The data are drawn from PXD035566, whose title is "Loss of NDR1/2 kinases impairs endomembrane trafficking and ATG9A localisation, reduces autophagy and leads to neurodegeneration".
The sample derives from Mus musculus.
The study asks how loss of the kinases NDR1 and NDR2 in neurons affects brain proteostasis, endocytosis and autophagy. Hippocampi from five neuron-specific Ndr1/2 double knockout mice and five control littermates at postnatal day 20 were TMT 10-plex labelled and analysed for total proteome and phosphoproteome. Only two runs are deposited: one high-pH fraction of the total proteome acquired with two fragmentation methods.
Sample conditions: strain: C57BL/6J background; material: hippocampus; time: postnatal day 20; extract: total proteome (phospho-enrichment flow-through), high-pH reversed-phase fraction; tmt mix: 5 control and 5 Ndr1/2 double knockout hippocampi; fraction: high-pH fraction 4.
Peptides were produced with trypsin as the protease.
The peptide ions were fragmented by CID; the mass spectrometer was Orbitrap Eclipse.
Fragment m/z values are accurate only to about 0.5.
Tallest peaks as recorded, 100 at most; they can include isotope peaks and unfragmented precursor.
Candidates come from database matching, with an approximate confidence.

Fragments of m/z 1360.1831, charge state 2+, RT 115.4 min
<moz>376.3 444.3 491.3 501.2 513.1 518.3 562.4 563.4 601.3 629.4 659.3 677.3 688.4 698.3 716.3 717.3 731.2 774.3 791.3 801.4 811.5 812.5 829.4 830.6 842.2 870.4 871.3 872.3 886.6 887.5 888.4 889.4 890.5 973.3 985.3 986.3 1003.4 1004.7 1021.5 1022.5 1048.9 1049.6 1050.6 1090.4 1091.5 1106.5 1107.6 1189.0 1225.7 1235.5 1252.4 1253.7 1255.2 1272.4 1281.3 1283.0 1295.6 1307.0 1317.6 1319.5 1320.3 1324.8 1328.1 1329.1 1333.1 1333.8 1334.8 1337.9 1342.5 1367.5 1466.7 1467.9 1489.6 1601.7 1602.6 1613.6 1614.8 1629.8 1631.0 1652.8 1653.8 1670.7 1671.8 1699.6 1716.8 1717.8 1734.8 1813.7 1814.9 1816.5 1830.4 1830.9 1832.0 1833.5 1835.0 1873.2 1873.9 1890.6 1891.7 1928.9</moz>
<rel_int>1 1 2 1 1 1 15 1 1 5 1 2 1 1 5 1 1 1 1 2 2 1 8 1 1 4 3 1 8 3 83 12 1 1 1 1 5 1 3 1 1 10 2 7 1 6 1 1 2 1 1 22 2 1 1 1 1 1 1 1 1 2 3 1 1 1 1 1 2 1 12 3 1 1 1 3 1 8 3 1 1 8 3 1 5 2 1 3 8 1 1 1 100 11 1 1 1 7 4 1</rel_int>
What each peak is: y3 +ADK[+229.1629] (562.4) | y6 +PND (888.4) | y7 +D (1003.4) | y8 +S (1090.4) | y12 (1613.6) | y13 +G (1670.7) | y14 +Y (1833.5) | y15 +G (1890.6) | b4 (629.4) | b5 +S (716.3) | b6 +L (829.4) | b7 +G (886.6) | b8 +Y (1049.6) | b9 +G (1106.5) | b13 (1629.8) | b14 +S (1716.8) | b15 +D (1832.0) | y6-H2O (870.4) | b15-H2O (1813.7) | b15-NH3 (1814.9) | a6 (801.4) | a8 (1021.5) | a10 (1225.7) | a11 (1324.8) | b10 or y9 (1253.7) | y11 or b12 (1466.7) | y3 M+1 (563.4) | b5 M+1 (717.3) | b6 M+1 (830.6) | b7 M+1 (887.5) | y6 M+1 (889.4) | b8 M+1 (1050.6) | y8 M+1 (1091.5) | b9 M+1 (1107.6) | b13 M+1 (1631.0) | y13 M+1 (1671.8) | b14 M+1 (1717.8) | y15 M+1 (1891.7)
Potential peptides:
1) [+229.1629]-ITGQSLGYGFVNYSDPNDADK[+229.1629], confident, 99%
Elemental formula: C115[13C]8H185N27[15N]2O40
Monoisotopic mass: 2718.3543 Da
Error: -1.0 ppm
Bond coverage: 10 of 20
Order not fixed by the main ion series: I1-Q4, F10-Y13, P16-D18, A19-K21